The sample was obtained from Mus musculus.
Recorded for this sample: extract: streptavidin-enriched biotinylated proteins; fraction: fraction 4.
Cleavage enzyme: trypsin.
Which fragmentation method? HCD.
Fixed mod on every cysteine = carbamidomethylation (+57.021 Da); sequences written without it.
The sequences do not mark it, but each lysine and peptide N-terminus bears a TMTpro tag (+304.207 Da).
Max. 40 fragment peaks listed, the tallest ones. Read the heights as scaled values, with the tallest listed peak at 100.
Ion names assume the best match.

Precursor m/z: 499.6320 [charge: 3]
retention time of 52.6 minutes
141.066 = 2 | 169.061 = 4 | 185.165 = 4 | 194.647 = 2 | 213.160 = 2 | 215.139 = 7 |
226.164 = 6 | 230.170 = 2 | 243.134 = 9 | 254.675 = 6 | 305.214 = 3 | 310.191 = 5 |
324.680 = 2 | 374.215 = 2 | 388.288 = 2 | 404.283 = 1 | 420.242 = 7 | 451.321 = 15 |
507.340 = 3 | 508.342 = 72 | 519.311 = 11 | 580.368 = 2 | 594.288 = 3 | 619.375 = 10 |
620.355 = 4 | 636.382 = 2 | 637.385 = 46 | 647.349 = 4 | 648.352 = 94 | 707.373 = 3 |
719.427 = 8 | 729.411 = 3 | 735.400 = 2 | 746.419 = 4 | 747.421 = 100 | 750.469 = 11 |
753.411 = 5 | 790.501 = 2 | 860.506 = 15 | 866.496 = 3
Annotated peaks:
185.165: internal VL-CO
213.160: internal VL
215.139: internal LE-CO
226.164: y1 2+
243.134: internal LE
254.675: y2 2+
305.214: whole tag
310.191: y3-H2O 2+
420.242: b1
451.321: y1
508.342: y2
519.311: b2
619.375: y3-H2O
620.355: a3
637.385: y3
648.352: b3
719.427: a4
729.411: b4-H2O
747.421: b4
750.469: y4
860.506: b5
What it could be: {"DVEVLEGK": "secure"}
Molecular formula: C54[13C]14H115N11[15N]4O21
Error: -0.1 ppm
Source protein: Ankyrin-2 (Ank2, Q8C8R3)
Measured neutral mass: 1495.874 Da